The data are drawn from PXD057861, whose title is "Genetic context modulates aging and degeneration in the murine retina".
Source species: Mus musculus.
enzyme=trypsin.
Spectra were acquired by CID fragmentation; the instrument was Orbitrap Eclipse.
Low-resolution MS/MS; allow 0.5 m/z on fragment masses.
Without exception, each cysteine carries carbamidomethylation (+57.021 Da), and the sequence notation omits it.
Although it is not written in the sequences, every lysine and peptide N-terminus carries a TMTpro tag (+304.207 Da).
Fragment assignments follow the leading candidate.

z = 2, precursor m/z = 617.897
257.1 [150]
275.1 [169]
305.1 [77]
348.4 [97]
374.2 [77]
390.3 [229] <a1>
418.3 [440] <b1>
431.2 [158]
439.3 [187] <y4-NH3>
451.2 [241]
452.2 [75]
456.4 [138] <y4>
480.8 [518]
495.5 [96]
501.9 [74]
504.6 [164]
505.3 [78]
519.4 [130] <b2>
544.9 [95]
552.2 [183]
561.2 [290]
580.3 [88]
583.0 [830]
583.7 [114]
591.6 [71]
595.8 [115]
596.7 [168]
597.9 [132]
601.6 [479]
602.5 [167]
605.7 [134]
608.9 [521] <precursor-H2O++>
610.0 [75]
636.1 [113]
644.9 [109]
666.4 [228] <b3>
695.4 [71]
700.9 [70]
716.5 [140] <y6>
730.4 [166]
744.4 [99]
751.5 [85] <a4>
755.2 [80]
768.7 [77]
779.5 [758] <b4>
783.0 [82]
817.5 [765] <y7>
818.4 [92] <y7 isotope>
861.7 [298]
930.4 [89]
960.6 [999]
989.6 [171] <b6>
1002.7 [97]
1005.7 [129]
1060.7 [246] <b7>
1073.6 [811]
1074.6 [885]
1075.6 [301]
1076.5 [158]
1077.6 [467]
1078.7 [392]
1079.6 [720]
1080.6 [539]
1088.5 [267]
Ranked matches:
1. ITFLPLAR (confident, 99%)
Calculated monoisotopic mass: 1233.7770 Da
Explained intensity: 26%
Bonds covered: 6 of 7
Protein: Kinase suppressor of Ras 1 (Ksr1, Q61097)
Location: 379-386
Neutral mass: 1233.779 Da
Residues whose order the peaks leave open: P5-L6